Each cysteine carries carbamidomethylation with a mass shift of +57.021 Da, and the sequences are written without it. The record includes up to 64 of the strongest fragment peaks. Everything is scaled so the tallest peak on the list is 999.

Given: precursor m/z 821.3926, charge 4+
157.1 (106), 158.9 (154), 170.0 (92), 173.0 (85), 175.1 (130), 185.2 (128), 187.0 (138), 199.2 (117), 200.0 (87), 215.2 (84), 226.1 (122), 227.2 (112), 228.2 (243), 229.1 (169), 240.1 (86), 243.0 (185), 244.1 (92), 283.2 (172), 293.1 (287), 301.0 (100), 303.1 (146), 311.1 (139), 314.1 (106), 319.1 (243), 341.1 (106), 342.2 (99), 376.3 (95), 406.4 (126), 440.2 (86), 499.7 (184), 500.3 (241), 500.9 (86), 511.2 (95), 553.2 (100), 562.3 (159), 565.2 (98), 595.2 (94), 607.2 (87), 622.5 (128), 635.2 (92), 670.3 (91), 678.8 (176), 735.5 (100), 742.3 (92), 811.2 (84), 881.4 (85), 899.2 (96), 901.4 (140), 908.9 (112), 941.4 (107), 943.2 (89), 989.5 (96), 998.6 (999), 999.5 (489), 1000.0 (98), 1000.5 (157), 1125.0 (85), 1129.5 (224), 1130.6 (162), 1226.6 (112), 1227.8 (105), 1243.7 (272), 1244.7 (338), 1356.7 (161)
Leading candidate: unassigned

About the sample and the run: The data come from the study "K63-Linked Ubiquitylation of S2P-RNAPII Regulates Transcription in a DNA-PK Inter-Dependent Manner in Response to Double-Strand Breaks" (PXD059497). Species sampled: Homo sapiens. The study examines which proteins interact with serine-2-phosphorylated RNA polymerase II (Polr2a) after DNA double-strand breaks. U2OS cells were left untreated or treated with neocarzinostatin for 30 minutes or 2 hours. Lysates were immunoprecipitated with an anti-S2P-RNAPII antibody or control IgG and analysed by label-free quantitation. Sample details: strain: U2OS; material: cell lysate immunoprecipitate; treatment: neocarzinostatin; time: 2 h; antibody: S2P-RNAPII; extract: immunoprecipitation, on-bead digestion. The protease here was trypsin. Run on Orbitrap Fusion Lumos, fragmented with HCD. The fragment scans are low resolution (about ±0.5 m/z).